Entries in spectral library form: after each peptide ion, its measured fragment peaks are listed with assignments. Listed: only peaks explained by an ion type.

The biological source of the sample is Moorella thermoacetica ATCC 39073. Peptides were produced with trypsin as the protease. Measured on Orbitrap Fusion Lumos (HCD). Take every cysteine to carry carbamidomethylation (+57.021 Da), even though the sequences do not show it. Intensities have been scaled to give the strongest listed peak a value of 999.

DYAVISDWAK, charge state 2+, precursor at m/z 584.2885
129.103 152 y1-H2O
130.087 56 y1-NH3
136.076 192 Imm-Y
147.113 225 y1
159.091 66 Imm-W
218.151 61 y2
251.103 999 a2
279.098 524 b2
350.135 384 b3
389.145 55 int. SDW
404.229 148 y3
460.182 64 int. SDWA
519.259 85 y4
606.289 236 y5
719.373 456 y6
818.442 251 y7
889.478 276 y8
Probability: 0.99

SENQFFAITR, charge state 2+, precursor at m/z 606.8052
120.081 223 Imm-F
175.119 154 y1
189.087 301 a2
217.082 278 b2
243.109 223 int. NQ
259.140 58 y2-NH3
276.167 225 y2
331.124 100 b3
389.251 164 y3
390.176 62 int. NQF
432.739 40 y7-H2O²⁺
442.159 42 b4-NH3
459.182 72 b4
460.288 461 y4
754.425 999 y6
865.459 108 y7-NH3
882.482 351 y7
979.503 135 y8-NH3
996.527 525 y8
Probability: 0.99

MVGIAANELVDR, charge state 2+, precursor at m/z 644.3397
175.119 265 y1
203.121 634 a2
231.116 261 b2
242.150 72 int. GIA
288.137 376 b3
389.215 78 y3
502.296 117 y4
631.337 65 y5
745.385 179 y6
816.421 367 y7
887.459 999 y8
1000.546 87 y9
1057.564 940 y10
1156.626 84 y11
Probability: 0.99